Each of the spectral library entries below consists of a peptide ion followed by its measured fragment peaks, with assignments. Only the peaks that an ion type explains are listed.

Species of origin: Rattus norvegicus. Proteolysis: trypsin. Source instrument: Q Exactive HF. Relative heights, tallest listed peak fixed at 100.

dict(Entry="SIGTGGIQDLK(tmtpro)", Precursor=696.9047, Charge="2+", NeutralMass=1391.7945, m_z=[159.076, 173.128, 198.087, 201.123, 216.098, 228.134, 240.134, 242.150, 244.093, 258.145, 273.119, 305.214, 341.181, 357.177, 398.203, 445.240, 451.320, 455.225, 473.235, 564.404, 568.308, 679.431, 789.479, 790.463, 807.489, 920.574, 977.595, 1034.618, 1174.677, 1192.686], intensity=[8, 54, 5, 17, 10, 4, 5, 4, 7, 11, 14, 9, 7, 4, 4, 4, 96, 18, 4, 74, 5, 93, 13, 43, 100, 15, 19, 27, 5, 12], label=["int GT", "a2+", "int GTG-H2O", "b2+", "int GTG", "int GGI", "b3-H2O+", "int IQ", "int QD", "b3+", "int GTGG", "tag ion", "b4-H2O+", "int IQD", "b5-H2O+", "a6+", "y1+", "b6-H2O+", "b6+", "y2+", "b7-H2O+", "y3+", "y4-H2O+", "y4-NH3+", "y4+", "y5+", "y6+", "y7+", "y9-H2O+", "y9+"])
Match confidence: 0.99

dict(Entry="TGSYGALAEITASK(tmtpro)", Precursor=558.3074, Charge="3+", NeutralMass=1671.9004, m_z=[136.076, 145.097, 159.076, 173.092, 185.128, 187.144, 197.128, 201.087, 215.139, 228.098, 242.150, 246.108, 292.129, 305.214, 313.187, 314.171, 448.183, 451.320, 519.220, 520.341, 537.230, 538.352, 591.378, 609.389, 622.320, 632.304, 650.314, 692.426, 703.341, 710.437, 721.351, 823.521, 832.384, 850.393], intensity=[21, 20, 20, 11, 5, 4, 13, 11, 8, 6, 6, 9, 6, 13, 4, 6, 4, 58, 14, 6, 8, 100, 7, 47, 4, 13, 9, 8, 13, 37, 10, 4, 11, 11], label=["imm Y", "int TA-CO", "b2+", "int TA", "int AL", "int IT-CO", "int IT-H2O", "int AE", "int IT", "b3-H2O+", "int GAL", "b3+", "int YGA", "tag ion", "int GALA", "int LAE", "b5-H2O+", "y1+", "b6-H2O+", "y2-H2O+", "b6+", "y2+", "y3-H2O+", "y3+", "a7+", "b7-H2O+", "b7+", "y4-H2O+", "b8-H2O+", "y4+", "b8+", "y5+", "b9-H2O+", "b9+"])
Match confidence: 0.99

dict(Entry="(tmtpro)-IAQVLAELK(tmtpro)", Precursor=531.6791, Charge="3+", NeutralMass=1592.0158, m_z=[157.133, 173.092, 185.128, 200.103, 201.087, 213.160, 282.705, 305.214, 314.171, 390.303, 418.298, 451.319, 489.335, 564.403, 589.399, 617.394, 675.436, 688.467, 693.446, 699.435, 716.462, 746.472, 764.483, 829.546, 877.567, 900.583, 1029.625], intensity=[3, 4, 4, 2, 6, 1, 1, 4, 2, 3, 16, 52, 22, 29, 4, 100, 5, 7, 18, 1, 91, 2, 23, 15, 4, 4, 4], label=["int LA-CO", "int AE-CO", "int LA", "int AQ", "int AE", "int VL", "y2++", "tag ion", "int LAE", "a1+", "b1+", "y1+", "b2+", "y2+", "a3+", "b3+", "y3-H2O+", "a4+", "y3+", "b4-NH3+", "b4+", "y4-H2O+", "y4+", "b5+", "y5+", "b6+", "b7+"])
Match confidence: 0.99

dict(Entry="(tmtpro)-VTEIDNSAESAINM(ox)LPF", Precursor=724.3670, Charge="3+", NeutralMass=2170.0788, m_z=[120.081, 159.076, 184.072, 201.087, 202.082, 228.134, 229.118, 230.077, 262.086, 263.139, 270.108, 288.118, 299.171, 375.170, 376.223, 376.288, 404.283, 446.207, 487.320, 505.331, 606.378, 616.362, 634.373, 719.463, 729.446, 747.457, 844.474, 862.484, 976.527, 1035.565, 1045.548, 1063.558, 1116.582, 1134.596, 1246.617, 1263.639, 1332.656, 1350.670, 1403.695, 1421.708, 1534.790, 1731.871, 1777.855, 1795.870], intensity=[2, 3, 4, 3, 4, 5, 5, 5, 23, 100, 5, 4, 3, 17, 3, 4, 24, 4, 4, 13, 5, 8, 78, 5, 5, 49, 4, 59, 21, 4, 51, 41, 24, 12, 10, 14, 12, 7, 11, 5, 3, 7, 6, 5], label=["imm F", "int SA", "int NS-H2O", "int AE", "int NS", "int IN", "int ID", "int DN", "int NM(ox)", "y2+", "int SAE-H2O", "int SAE", "int AIN", "int INM(ox)", "y3+", "a1+", "b1+", "int AINM(ox)", "b2-H2O+", "b2+", "a3+", "b3-H2O+", "b3+", "a4+", "b4-H2O+", "b4+", "b5-H2O+", "b5+", "b6+", "a7+", "b7-H2O+", "b7+", "b8-H2O+", "b8+", "b9-NH3+", "b9+", "b10-H2O+", "b10+", "b11-H2O+", "b11+", "b12+", "b14-CH4SO+", "b14-H2O+", "b14+"])
Match confidence: 0.99